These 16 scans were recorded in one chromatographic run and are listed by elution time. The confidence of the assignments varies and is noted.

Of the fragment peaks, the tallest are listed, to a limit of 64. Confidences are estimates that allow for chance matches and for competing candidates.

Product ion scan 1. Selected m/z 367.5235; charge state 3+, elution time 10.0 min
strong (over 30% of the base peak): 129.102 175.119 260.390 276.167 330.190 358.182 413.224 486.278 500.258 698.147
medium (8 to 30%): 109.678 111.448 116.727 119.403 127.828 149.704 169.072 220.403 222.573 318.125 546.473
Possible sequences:
1) RGSGKDSHTR: 99%
Molecular formula: C42H73N19O16 | Theoretical neutral mass: 1099.5483 Da | Protein match: Myelin basic protein (Mbp, P04370) | Location: 186-195 | Order not fixed by the main ion series: R1-G4
Fragment ions:
175.119: y(1)
276.167: y(2)
413.224: y(3)
500.258: y(4)
358.182: b(4)
486.278: b(5)
330.190: a(4)

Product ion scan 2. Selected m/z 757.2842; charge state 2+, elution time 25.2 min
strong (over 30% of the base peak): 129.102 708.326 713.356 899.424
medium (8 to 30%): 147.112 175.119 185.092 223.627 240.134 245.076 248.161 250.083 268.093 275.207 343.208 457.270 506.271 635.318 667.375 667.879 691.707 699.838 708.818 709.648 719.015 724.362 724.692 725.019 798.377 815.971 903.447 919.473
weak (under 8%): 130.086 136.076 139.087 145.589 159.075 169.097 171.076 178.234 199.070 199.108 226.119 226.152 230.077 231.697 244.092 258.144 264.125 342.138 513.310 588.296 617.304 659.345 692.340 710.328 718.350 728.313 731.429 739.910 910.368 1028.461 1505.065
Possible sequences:
1) ASS[+79.9663]C[+57.0215]ETYEYPAR: 85%
2) AS[+79.9663]SC[+57.0215]ETYEYPAR: 10%
Molecular formula: C60H89N16O26PS | Theoretical neutral mass: 1512.5592 Da | Protein match: GRB2-associated-binding protein 2 (Gab2, Q9Z1S8) | Location: 400-411 | Order not fixed by the main ion series: A1-S2, S3-C4, P10-A11
Fragment ions under the best match:
175.119: y(1)
343.208: y(3)
506.271: y(4)
635.318: y(5)
798.377: y(6)
899.424: y(7)
1028.461: y(8)
159.075: b(2)
617.304: y(5)-H2O
136.076: imm. Y

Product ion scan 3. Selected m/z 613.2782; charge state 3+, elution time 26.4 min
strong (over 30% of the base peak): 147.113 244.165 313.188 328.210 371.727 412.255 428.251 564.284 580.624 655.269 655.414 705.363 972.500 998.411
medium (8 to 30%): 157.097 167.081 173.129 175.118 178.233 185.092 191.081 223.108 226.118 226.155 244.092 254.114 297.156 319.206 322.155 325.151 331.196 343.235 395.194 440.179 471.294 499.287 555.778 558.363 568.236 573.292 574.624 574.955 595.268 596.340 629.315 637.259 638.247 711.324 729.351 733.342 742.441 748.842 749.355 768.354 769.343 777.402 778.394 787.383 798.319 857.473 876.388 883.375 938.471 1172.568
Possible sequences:
1) S[+79.9663]PSADQSLDDSPSKVPK: 85%
2) SPS[+79.9663]ADQSLDDSPSKVPK: 10%
Molecular formula: C73H121N20O33P | Theoretical neutral mass: 1836.8143 Da | Protein match: Potassium voltage-gated channel subfamily KQT member 2 (Kcnq2, Q9Z351) | Location: 438-454 | Order not fixed by the main ion series: S1-P2, S3-L8, S13-K14
Fragment ions under the best match:
147.113: y(1)
244.165: y(2)
343.235: y(3)
558.363: y(5)
655.414: y(6)
328.210: y(6)^2
742.441: y(7)
371.727: y(7)^2
857.473: y(8)
972.500: y(9)
787.383: y(15)^2
226.155: y(2)-H2O
319.206: y(6)-H2O^2
167.081: b(2)-H3PO4
254.114: b(3)-H3PO4
325.151: b(4)-H3PO4
440.179: b(5)-H3PO4
568.236: b(6)-H3PO4
655.269: b(7)-H3PO4
768.354: b(8)-H3PO4
883.375: b(9)-H3PO4
998.411: b(10)-H3PO4
748.842: b(15)-H3PO4^2
580.624: precursor-H3PO4^3
157.097: PS-CO internal
185.092: PS internal
244.092: DQ internal
313.188: PSK internal
412.255: PSKV internal

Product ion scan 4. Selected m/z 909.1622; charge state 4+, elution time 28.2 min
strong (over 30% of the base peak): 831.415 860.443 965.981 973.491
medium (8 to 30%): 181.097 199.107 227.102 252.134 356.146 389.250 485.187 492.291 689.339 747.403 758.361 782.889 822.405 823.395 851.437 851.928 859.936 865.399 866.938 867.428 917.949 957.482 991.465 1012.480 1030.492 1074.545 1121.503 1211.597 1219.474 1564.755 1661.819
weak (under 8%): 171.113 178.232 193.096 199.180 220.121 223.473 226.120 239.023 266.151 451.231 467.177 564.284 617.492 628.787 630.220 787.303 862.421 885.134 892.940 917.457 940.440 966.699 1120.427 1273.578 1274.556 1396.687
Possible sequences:
1) LLQHPS[+79.9663]TC[+57.0215]SDPEEEPTAPPAGQHTPETQEGGKK: 35%
2) LLQHPSTC[+57.0215]S[+79.9663]DPEEEPTAPPAGQHTPETQEGGKK: 30%
3) LLQHPST[+79.9663]C[+57.0215]SDPEEEPTAPPAGQHTPETQEGGKK: 20%
Protein match: Tyrosine-protein kinase ABL2 (Abl2, Q4JIM5) | Location: 992-1024
Fragment ions under the best match:
389.250: y(4)
747.403: y(7)
973.491: y(9)
1074.545: y(10)
1211.597: y(11)
1396.687: y(13)
1564.755: y(15)
782.889: y(15)^2
1661.819: y(16)
831.415: y(16)^2
866.938: y(17)^2
917.457: y(18)^2
965.981: y(19)^2
1030.492: y(20)^2
492.291: b(4)
1219.474: b(10)
822.405: y(16)-H2O^2
957.482: y(19)-NH3^2
1121.503: b(10)-H3PO4
199.180: a(2)
171.113: PT-CO internal
181.097: PT-H2O internal
199.107: PT internal
226.120: PAG internal
227.102: PE internal
266.151: APP internal
356.146: PEE internal
451.231: PPAGQ internal
485.187: PEEE internal

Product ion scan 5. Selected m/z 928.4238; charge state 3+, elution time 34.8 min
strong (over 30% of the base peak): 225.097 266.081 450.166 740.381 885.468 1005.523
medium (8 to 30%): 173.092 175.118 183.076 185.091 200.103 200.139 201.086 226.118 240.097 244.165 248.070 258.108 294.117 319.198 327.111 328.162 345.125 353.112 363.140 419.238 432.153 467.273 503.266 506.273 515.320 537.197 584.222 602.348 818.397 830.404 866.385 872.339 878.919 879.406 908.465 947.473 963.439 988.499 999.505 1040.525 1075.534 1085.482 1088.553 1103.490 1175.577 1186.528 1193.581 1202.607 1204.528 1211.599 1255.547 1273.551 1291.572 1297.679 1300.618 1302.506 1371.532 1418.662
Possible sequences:
1) AQQVAEQQSQQEQGGT[+79.9663]PPAPHSPFR: 90%
Molecular formula: C114H176N37O43P | Theoretical neutral mass: 2782.2460 Da | Protein match: Rho GTPase-activating protein 33 (Arhgap33, Q80YF9) | Location: 928-952 | Order not fixed by the main ion series: A1-Q2, V4-G15, P18-A19, P20-H21, P23-F24
Fragment ions:
175.118: y(1)
419.238: y(3)
506.273: y(4)
740.381: y(6)
908.465: y(8)
1005.523: y(9)
503.266: y(9)^2
1186.528: y(10)
200.103: b(2)
328.162: b(3)
988.499: y(9)-NH3
1088.553: y(10)-H3PO4
1202.607: y(12)-H3PO4
183.076: b(2)-NH3

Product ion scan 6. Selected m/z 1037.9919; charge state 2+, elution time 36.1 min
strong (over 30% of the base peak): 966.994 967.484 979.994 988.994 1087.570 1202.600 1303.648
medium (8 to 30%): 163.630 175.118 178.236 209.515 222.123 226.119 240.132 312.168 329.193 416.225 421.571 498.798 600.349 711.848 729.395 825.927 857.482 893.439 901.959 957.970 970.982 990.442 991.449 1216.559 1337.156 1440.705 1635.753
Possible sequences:
1) GVTS[+79.9663]PLHTDTEKEAISPGR: 70%
2) GVT[+79.9663]SPLHTDTEKEAISPGR: 30%
Protein match: NHS-like protein 2 (Nhsl2, B1AXH1) | Location: 1052-1070
Fragment ions under the best match:
175.118: y(1)
329.193: y(3)
416.225: y(4)
600.349: y(6)
729.395: y(7)
857.482: y(8)
1087.570: y(10)
1202.600: y(11)
1303.648: y(12)
1440.705: y(13)
825.927: y(15)^2
312.168: y(3)-NH3
711.848: y(13)-H2O^2
240.132: b(3)-H2O

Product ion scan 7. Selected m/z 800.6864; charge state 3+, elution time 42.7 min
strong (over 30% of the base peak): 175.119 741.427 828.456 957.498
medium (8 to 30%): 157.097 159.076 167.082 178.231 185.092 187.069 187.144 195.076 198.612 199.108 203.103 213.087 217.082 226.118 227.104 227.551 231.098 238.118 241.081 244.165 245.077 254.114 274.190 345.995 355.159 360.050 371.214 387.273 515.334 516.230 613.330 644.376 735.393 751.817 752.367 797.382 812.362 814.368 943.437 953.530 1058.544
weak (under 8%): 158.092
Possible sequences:
1) TLKES[+79.9663]DSAEGDETESPEQLVR: 40%
2) TLKESDS[+79.9663]AEGDETESPEQLVR: 30%
3) T[+79.9663]LKESDSAEGDETESPEQLVR: 30%
Fragment ions under the best match:
175.119: y(1)
274.190: y(2)
387.273: y(3)
515.334: y(4)
644.376: y(5)
741.427: y(6)
371.214: y(6)^2
828.456: y(7)
957.498: y(8)
1058.544: y(9)
158.092: y(1)-NH3
943.437: b(9)-H3PO4
187.144: a(2)
157.097: SP-CO internal
159.076: SA internal
167.082: SP-H2O internal
185.092: SP internal
187.069: EG internal
199.108: PE-CO internal
203.103: ET-CO internal
213.087: ET-H2O internal
217.082: ES internal
227.104: PE internal
231.098: ET internal
245.077: DE internal
355.159: PEQ internal

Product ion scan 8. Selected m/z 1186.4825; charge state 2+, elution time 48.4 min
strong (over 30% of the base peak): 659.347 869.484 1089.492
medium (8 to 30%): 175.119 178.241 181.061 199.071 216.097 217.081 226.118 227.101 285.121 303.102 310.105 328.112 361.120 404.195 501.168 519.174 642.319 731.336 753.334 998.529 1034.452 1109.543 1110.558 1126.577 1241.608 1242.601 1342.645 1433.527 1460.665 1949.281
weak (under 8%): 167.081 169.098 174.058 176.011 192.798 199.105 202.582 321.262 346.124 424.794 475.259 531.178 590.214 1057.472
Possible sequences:
1) [+42.0106]-METDAPQPGLASPDS[+79.9663]PHDPC[+57.0215]K: 70%
2) [+42.0106]-METDAPQPGLAS[+79.9663]PDSPHDPC[+57.0215]K: 20%
Protein match: RNA-binding protein Musashi homolog 1 (Msi1, Q61474) | Location: 1-21
Fragment ions under the best match:
404.195: y(3)
753.334: y(6)
174.058: b(1)
303.102: b(2)
519.174: b(4)
590.214: b(5)
501.168: b(4)-H2O

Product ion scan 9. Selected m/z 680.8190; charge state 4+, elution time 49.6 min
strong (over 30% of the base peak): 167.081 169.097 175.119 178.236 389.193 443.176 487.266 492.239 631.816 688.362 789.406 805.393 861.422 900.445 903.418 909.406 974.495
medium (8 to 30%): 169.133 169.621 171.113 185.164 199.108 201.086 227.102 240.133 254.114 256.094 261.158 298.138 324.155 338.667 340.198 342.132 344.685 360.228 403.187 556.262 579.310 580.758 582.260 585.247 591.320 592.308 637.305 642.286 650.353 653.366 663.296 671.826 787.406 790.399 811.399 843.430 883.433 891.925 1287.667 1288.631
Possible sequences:
1) TPEDIST[+79.9663]PPEGTKPC[+57.0215]LQTPVTSER: 65%
2) TPEDIS[+79.9663]TPPEGTKPC[+57.0215]LQTPVTSER: 20%
3) none of these: 15%
Protein match: Ankyrin-2 (Ank2, Q8C8R3) | Location: 3739-3762
Fragment ions under the best match:
175.119: y(1)
492.239: y(4)
688.362: y(6)
344.685: y(6)^2
789.406: y(7)
787.406: y(14)^2
900.445: y(16)^2
199.108: b(2)
443.176: b(4)
556.262: b(5)
171.113: a(2)
324.155: PPE internal
342.132: PED internal

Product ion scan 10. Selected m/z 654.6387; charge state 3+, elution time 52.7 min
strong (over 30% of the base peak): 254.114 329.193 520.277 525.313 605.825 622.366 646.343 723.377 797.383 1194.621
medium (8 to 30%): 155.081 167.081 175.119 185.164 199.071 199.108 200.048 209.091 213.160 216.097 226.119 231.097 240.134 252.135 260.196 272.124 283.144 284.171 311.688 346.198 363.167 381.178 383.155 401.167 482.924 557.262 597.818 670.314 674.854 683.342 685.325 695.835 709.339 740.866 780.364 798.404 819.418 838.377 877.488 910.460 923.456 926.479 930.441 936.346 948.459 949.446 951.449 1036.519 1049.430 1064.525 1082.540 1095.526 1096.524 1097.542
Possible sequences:
1) STTEPGPPGYSVS[+79.9663]PPVPGR: 95%
Molecular formula: C83H129N22O31P | Theoretical neutral mass: 1960.8932 Da | Protein match: Hepatic and glial cell adhesion molecule (Hepacam, Q640R3) | Location: 333-351 | Order not fixed by the main ion series: S1-S13, P15-V16, P17-G18
Fragment ions:
175.119: y(1)
329.193: y(3)
525.313: y(5)
622.366: y(6)
311.688: y(6)^2
346.198: y(7)-H3PO4^2
877.488: y(9)-H3PO4
1194.621: y(12)-H3PO4
597.818: y(12)-H3PO4^2
646.343: y(13)-H3PO4^2
674.854: y(14)-H3PO4^2
723.377: y(15)-H3PO4^2
272.124: b(3)-H2O
401.167: b(4)-H2O
252.135: PGP internal
381.178: EPGP internal

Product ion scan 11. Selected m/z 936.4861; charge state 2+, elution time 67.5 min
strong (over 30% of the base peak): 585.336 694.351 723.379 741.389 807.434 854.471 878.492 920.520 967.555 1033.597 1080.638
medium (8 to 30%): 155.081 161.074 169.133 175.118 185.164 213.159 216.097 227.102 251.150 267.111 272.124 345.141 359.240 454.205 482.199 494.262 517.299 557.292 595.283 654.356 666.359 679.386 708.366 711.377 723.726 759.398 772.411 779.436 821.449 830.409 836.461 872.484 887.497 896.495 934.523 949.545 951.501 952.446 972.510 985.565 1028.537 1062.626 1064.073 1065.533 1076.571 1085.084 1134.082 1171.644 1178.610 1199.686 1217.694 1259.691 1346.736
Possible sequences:
1) LVSQEHLLLSS[+79.9663]PEALR: 98%
Molecular formula: C79H135N22O28P | Theoretical neutral mass: 1870.9554 Da | Protein match: Protein shisa-7 (Shisa7, Q8C3Q5) | Location: 428-443 | Order not fixed by the main ion series: L1-V2, S3-E5, S10-S11, P12-E13, A14-L15
Fragment ions:
175.118: y(1)
359.240: y(3)
585.336: y(5)
952.446: y(8)
1065.533: y(9)
1178.610: y(10)
830.409: y(14)^2
213.159: b(2)
557.292: b(5)
694.351: b(6)
807.434: b(7)
920.520: b(8)
1033.597: b(9)
517.299: b(9)^2
654.356: y(6)-H3PO4
741.389: y(7)-H3PO4
854.471: y(8)-H3PO4
967.555: y(9)-H3PO4
1080.638: y(10)-H3PO4
1217.694: y(11)-H3PO4
1346.736: y(12)-H3PO4
185.164: a(2)
666.359: a(6)
779.436: a(7)
887.497: precursor-H3PO4^2
216.097: SQ internal
227.102: PE internal
251.150: HL internal
345.141: SQE internal
482.199: SQEH internal

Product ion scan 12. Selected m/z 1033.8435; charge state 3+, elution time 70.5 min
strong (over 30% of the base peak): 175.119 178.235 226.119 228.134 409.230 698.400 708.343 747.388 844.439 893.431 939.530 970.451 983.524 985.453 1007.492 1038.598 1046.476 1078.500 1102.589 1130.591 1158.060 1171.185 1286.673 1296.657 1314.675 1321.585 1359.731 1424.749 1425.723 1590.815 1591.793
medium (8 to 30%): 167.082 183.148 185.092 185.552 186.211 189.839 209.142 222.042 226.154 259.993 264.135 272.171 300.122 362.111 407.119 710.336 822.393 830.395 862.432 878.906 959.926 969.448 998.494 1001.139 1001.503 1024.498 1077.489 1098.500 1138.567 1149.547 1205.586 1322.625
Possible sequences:
1) LRPQSVQSSFPSPPS[+79.9663]PSSDVQLTTLAHR: 85%
2) none of these: 15%
Molecular formula: C131H212N39O46P | Theoretical neutral mass: 3098.5186 Da | Protein match: Lipid droplet-regulating VLDL assembly factor AUP1 (Aup1, P70295) | Location: 276-303 | Order not fixed by the main ion series: L1-S9, P11-S12, P13-S15, P16-D19, Q21-L22, T23-H27
Fragment ions:
175.119: y(1)
698.400: y(6)
939.530: y(8)
1038.598: y(9)
1424.749: y(13)
893.431: y(16)^2
985.453: y(18)^2
983.524: b(9)
1130.591: b(10)
1314.675: b(12)
747.388: y(14)-H3PO4^2
1590.815: y(15)-H3PO4
844.439: y(16)-H3PO4^2
1296.657: b(12)-H2O
1102.589: a(10)
1286.673: a(12)
362.111: PPS[+79.9663] internal

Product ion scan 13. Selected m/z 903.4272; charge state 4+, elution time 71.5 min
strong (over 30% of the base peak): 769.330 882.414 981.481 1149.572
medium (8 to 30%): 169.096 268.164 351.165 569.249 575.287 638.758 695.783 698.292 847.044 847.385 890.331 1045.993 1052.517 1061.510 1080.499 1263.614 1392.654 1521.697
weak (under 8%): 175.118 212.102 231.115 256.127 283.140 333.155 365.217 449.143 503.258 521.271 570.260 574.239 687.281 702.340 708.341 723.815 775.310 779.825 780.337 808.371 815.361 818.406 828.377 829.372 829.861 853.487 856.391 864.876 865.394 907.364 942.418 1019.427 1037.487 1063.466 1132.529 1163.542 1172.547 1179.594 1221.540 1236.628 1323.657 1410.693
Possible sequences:
1) VMLPNS[+79.9663]PEALGQATPGTSSGPGASSGPGGDHSELIVR: 85%
2) VMLPNSPEALGQAT[+79.9663]PGTSSGPGASSGPGGDHSELIVR: 5%
Molecular formula: C148H241N44O57PS | Theoretical neutral mass: 3609.6771 Da | Protein match: Elongation factor 1-delta (Eef1d, Q91VK2) | Location: 42-78 | Order not fixed by the main ion series: V1-M2, L3-A9, G11-T14, P15-G20, P21-A23, P27-D30, H31-V36
Fragment ions under the best match:
175.118: y(1)
853.487: y(7)
1179.594: y(11)
1236.628: y(12)
1323.657: y(13)
1410.693: y(14)
818.406: y(17)^2
1061.510: y(23)^2
231.115: b(2)
1019.427: b(9)
1132.529: b(10)
1052.517: y(23)-H2O^2

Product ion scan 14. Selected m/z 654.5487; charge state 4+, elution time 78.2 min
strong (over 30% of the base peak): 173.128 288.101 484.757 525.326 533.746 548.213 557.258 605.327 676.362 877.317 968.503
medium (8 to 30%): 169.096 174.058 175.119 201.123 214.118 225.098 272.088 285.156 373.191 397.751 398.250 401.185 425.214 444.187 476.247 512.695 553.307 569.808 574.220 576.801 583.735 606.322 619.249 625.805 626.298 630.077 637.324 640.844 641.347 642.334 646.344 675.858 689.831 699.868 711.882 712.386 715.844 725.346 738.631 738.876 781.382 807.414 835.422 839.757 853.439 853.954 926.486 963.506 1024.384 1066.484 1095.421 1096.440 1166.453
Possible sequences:
1) SHSFDMGDFAAAAAAVPGGYS[+79.9663]PPRR: 90%
Molecular formula: C111H164N33O37PS | Theoretical neutral mass: 2614.1424 Da | Protein match: Leucine-rich repeat and fibronectin type-III domain-containing protein 2 (Lrfn2, Q80TG9) | Location: 722-746 | Order not fixed by the main ion series: S1-H2, S3-D5, M6-D8, A13-V16, P17-S21, P22-R24
Fragment ions:
175.119: y(1)
525.326: y(4)
1066.484: y(9)
533.746: y(9)^2
689.831: y(13)^2
725.346: y(14)^2
225.098: b(2)
574.220: b(5)
877.317: b(8)
1024.384: b(9)
512.695: b(9)^2
1095.421: b(10)
548.213: b(10)^2
1166.453: b(11)
583.735: b(11)^2
619.249: b(12)^2
968.503: y(9)-H3PO4
484.757: y(9)-H3PO4^2
569.808: y(11)-H3PO4^2
605.327: y(12)-H3PO4^2
640.844: y(13)-H3PO4^2
676.362: y(14)-H3PO4^2
711.882: y(15)-H3PO4^2
214.118: AAA internal
285.156: AAAA internal
641.347: y(13)-H3PO4^2+i
712.386: y(15)-H3PO4^2+i

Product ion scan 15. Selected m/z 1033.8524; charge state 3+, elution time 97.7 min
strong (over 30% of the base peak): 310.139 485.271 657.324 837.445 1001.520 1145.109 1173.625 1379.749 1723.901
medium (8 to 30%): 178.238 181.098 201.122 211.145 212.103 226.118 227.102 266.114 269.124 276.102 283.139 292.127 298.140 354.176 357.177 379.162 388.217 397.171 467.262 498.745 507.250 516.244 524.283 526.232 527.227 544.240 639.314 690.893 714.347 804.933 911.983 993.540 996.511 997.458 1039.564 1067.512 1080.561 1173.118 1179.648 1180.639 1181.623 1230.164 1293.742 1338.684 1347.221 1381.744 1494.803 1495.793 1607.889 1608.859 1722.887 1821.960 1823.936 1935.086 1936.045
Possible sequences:
1) T[+79.9663]PESFLGPNAALVDLDSLVSRPGPTPPGSK: 95%
Molecular formula: C134H216N35O47P | Theoretical neutral mass: 3098.5325 Da | Protein match: Epsin-1 (Epn1, Q80VP1) | Location: 469-498 | Order not fixed by the main ion series: T1-L6, G7-A11, S17-L18, P22-T25, P27-K30
Fragment ions:
388.217: y(4)
485.271: y(5)
837.445: y(9)
993.540: y(10)
1080.561: y(11)
1179.648: y(12)
1379.749: y(14)
1494.803: y(15)
1607.889: y(16)
1722.887: y(17)
1821.960: y(18)
1935.086: y(19)
1173.118: y(24)^2
467.262: y(5)-H2O
181.098: b(2)-H3PO4
310.139: b(3)-H3PO4
397.171: b(4)-H3PO4
544.240: b(5)-H3PO4
657.324: b(6)-H3PO4
714.347: b(7)-H3PO4
1067.512: b(11)-H3PO4
201.122: SL internal
212.103: PN internal
227.102: PE internal
269.124: GPN internal
283.139: PNA internal
354.176: PNAA internal
1173.625: y(24)^2+i
1723.901: y(17)+i

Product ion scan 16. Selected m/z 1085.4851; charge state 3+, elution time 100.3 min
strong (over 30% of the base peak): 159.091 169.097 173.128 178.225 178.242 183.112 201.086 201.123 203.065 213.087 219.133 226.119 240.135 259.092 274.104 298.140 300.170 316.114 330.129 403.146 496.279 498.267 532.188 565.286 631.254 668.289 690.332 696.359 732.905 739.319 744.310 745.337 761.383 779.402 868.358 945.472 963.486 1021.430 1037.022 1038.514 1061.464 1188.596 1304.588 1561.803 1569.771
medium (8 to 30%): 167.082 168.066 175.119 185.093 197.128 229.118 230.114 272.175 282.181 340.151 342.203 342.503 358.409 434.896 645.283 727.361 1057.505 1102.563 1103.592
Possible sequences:
1) SDAEEVDFAGWLC[+57.0215]STIGLNQPST[+79.9663]PTHAASI: 85%
2) SDAEEVDFAGWLC[+57.0215]STIGLNQPS[+79.9663]TPTHAASI: 5%
Molecular formula: C137H209N36O52PS | Theoretical neutral mass: 3253.4275 Da | Protein match: Dual specificity mitogen-activated protein kinase kinase 1 (Map2k1, P31938) | Location: 364-393 | Order not fixed by the main ion series: S1-D2, D7-Q20, P21-T23, P24-T25, H26-A28, S29-I30
Fragment ions under the best match:
219.133: y(2)
498.267: y(5)
696.359: y(7)
1061.464: y(10)
203.065: b(2)
274.104: b(3)
403.146: b(4)
532.188: b(5)
631.254: b(6)
201.123: y(2)-H2O
779.402: y(8)-H3PO4
963.486: y(10)-H3PO4
230.114: AAS internal
316.114: DAE internal
330.129: AEE internal
159.091: imm. W

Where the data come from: The analysed material came from Mus musculus. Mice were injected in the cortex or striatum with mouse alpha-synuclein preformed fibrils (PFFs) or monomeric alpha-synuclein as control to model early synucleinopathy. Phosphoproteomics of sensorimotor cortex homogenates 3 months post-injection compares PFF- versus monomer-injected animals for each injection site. Sample conditions: strain: C57; material: sensorimotor cortex homogenate; treatment: alpha-synuclein preformed fibrils; time: 3 months post-injection; extract: phosphopeptide enrichment (PolyMAC). Enzymatic digestion was performed using trypsin. The instrument in this experiment was Orbitrap Fusion Lumos; ions were fragmented by HCD.